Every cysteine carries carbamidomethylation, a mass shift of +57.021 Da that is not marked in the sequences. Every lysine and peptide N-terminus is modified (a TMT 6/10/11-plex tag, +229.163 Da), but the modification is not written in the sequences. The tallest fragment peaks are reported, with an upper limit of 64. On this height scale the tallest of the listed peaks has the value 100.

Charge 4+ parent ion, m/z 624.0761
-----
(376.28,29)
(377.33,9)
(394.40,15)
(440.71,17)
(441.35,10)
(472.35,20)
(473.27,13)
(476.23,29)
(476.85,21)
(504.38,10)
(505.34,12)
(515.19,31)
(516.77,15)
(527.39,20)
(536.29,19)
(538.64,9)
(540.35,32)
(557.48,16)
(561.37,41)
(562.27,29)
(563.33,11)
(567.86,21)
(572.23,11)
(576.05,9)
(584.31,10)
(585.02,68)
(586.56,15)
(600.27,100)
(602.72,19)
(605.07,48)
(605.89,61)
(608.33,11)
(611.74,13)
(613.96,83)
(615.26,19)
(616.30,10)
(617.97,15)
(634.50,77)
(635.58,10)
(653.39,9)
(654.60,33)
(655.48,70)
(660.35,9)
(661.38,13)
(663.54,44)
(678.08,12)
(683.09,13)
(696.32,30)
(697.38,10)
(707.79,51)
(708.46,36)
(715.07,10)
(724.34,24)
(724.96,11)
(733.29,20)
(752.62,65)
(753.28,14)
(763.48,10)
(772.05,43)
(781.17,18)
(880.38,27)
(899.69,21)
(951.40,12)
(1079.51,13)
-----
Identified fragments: 376.28 = y1 +K, 536.29 = y2 +C, 696.32 = y3 +C, 585.02 = y5++ +DK, 634.50 = y6++ +V, 707.79 = y7++ +F, 772.05 = y8++ +Q, 515.19 = y8+++, 561.37 = b3 +TVM, 733.29 = b5 +GD, 880.38 = b6 +F, 951.40 = b7 +A, 476.23 = b7++, 1079.51 = b8 +Q, 540.35 = b8++, 613.96 = b9++ +F, 663.54 = b10++ +V, 899.69 = b12++ +DK, 605.07 = b9-H2O++, 654.60 = b10-H2O++, 377.33 = y1 13C, 697.38 = y3 13C
Best hit: TVMGDFAQFVDKCCK
Probability: 0.99
Modifications: only the fixed ones | Elemental formula: C101[13C]12H180N23[15N]3O30S3 | Calculated monoisotopic mass: 2492.2834 Da | From protein: Albumin (Alb, P02770) | Protein's organism: Rattus norvegicus | Residues whose order the peaks leave open: T1-M3, G4-D5, D11-K12

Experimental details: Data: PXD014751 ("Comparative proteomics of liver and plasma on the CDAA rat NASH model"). Sample organism: Rattus norvegicus. Experimental condition: strain: Han Wistar (RjHan:WI); time: 12 weeks on diet; diet: CDAA and CSAA animals mixed in one TMT plex. Enzymatic digestion was performed using trypsin. Fragmentation: CID; instrument: Orbitrap Fusion Lumos. Fragment m/z values are accurate only to about 0.5.